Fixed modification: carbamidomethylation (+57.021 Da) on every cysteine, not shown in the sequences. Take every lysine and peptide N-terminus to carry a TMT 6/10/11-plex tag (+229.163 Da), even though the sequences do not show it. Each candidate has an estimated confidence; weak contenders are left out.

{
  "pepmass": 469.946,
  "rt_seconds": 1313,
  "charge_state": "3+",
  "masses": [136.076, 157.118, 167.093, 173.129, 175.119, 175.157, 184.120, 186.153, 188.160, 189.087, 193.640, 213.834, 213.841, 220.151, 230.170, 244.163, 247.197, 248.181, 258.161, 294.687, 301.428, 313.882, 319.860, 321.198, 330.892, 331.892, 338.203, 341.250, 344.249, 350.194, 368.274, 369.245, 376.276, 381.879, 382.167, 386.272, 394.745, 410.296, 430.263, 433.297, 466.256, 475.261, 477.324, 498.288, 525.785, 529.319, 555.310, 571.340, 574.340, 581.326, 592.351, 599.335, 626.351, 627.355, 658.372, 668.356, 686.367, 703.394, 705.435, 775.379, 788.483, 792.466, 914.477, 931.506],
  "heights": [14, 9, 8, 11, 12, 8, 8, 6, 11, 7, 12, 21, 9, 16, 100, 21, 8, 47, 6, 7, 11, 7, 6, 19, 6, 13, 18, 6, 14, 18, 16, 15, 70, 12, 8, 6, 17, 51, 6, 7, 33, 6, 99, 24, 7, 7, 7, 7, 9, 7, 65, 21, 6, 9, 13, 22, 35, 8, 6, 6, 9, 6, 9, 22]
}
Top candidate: RETSLDTK (almost certain)
Modifications: only the fixed ones | Formula: C54[13C]8H108N14[15N]2O20 | Monoisotopic mass: 1406.8135 Da | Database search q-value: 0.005 | Source protein: Glial fibrillary acidic protein (Gfap, P03995) | Protein's organism: Mus musculus | Observed mass: 1406.816 Da
Annotation: 376.276 = y1, 477.324 = y2, 592.351 = y3, 705.435 = y4, 792.466 = y5, 386.272 = b1, 193.640 = b1++, 258.161 = b2++, 703.394 = b4, 931.506 = b6, 466.256 = b6++, 574.340 = y3-H2O, 498.288 = b2-NH3, 599.335 = b3-NH3, 686.367 = b4-NH3, 914.477 = b6-NH3, 230.170 = cleaved tag

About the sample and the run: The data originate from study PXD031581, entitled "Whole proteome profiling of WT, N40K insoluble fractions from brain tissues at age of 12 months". This sample is of Mus musculus origin. Sample details: run type: fraction series; material: hippocampus; time: 12 months of age; extract: RIPA-insoluble fraction (8 M urea, 2% SDS); tmt mix: wild type and N40K transgenic; fraction: 34. Protease for the digest: trypsin. The fragmentation method was HCD, and the measurements were made on Q Exactive HF.